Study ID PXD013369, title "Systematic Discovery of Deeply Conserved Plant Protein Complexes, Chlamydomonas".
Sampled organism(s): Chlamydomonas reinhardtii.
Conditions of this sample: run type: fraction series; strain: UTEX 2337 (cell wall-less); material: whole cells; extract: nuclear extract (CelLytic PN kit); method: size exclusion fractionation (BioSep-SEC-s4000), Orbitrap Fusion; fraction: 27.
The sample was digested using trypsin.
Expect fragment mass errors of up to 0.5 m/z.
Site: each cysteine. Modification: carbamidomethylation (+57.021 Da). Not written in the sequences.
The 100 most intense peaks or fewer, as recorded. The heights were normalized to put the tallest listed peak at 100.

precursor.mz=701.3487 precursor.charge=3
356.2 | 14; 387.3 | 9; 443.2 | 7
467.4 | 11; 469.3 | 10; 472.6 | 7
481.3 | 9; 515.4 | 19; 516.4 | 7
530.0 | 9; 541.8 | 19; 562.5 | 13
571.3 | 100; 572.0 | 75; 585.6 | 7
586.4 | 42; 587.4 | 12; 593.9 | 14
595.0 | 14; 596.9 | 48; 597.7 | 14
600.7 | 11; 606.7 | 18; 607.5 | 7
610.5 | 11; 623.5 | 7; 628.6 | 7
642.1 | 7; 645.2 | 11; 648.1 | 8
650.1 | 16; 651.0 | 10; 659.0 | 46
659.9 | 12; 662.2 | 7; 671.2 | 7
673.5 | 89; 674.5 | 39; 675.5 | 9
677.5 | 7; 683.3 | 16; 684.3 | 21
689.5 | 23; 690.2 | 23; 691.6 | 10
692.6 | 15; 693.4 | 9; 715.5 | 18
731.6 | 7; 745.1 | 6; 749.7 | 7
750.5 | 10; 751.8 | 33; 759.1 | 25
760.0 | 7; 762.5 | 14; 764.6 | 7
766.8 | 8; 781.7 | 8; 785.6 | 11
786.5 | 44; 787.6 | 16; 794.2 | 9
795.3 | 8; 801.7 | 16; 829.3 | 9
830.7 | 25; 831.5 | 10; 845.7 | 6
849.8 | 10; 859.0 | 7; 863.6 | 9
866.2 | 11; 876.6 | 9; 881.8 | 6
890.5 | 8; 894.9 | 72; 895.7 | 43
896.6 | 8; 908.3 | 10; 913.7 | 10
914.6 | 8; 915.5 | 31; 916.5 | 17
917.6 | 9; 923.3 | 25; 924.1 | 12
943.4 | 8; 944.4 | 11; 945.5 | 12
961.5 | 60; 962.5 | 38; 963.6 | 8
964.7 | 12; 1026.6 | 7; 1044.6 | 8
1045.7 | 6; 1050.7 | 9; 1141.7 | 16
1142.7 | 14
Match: CPNAGKDFAPEEISAQVLR
Confidence in the match: secure, 99%
Modified residues: only the fixed ones
Formula: C90H144N26O30S
Theoretical neutral mass: 2101.0262 Da
Precursor mass error: -0.9 ppm
Share of listed intensity explained: 45%
Backbone bonds with an ion: 13 of 18
Ion assignments:
y3	387.3
y4	515.4
y5	586.4
y6	673.5
y7	786.5
y8	915.5
y9	1044.6
y10	1141.7
y10²⁺	571.3
y15²⁺	830.7
y16²⁺	866.2
y17²⁺	923.3
b4	443.2
b8	890.5
b9	961.5
b9²⁺	481.3
b10²⁺	530.0
b12²⁺	659.0
b13²⁺	715.5
b14²⁺	759.1
b18²⁺	964.7
y9-H2O	1026.6
y4 M+1	516.4
y5 M+1	587.4
y6 M+1	674.5
y7 M+1	787.6
y8 M+1	916.5
b9 M+1	962.5
y9 M+1	1045.7
y10 M+1	1142.7